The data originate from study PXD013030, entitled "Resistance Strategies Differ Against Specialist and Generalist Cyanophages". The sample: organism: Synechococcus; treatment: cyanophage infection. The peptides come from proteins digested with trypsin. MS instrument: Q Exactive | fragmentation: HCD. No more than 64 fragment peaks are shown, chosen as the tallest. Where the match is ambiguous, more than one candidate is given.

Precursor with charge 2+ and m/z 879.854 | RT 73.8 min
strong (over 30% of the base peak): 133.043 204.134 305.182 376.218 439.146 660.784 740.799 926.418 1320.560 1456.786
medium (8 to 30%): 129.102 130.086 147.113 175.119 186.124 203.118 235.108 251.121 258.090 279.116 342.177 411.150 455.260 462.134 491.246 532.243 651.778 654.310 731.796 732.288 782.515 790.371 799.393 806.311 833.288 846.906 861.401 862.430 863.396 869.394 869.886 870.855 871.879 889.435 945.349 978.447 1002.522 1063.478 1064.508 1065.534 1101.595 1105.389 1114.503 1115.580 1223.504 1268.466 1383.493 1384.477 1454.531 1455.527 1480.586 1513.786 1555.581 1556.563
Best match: FMC(cam)PC(cam)HGSQYDATGK
Confidence in the match: confident, 99%
Other contenders: -
Mods: carbamidomethylation on C3 and carbamidomethylation on C5
Formula: C73H107N21O24S3
Calculated mass: 1757.6960 Da
Matched intensity: 69%
Bond coverage: 13 of 14
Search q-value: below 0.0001
Neutral mass: 1757.693 Da
Assigned peaks: 129.102: y1-H2O, 130.086: y1-NH3, 133.043: imm. C(cam), 147.113: y1, 186.124: y2-H2O, 204.134: y2, 251.121: a2, 258.090: internal C(cam)P, 279.116: b2, 305.182: y3, 376.218: y4, 411.150: a3, 439.146: b3, 491.246: y5, 532.243: y10++, 651.778: y12-H2O++, 654.310: y6, 660.784: y12++, 731.796: y13-H2O++, 732.288: y13-NH3++, 740.799: y13++, 806.311: y14++, 833.288: b6, 869.394: y8, 870.855: parent-H2O++, 926.418: y9, 1063.478: y10, 1105.389: b9, 1223.504: y11, 1268.466: b10, 1320.560: y12, 1383.493: b11, 1454.531: b12, 1455.527: b12 M+1, 1480.586: y13, 1555.581: b13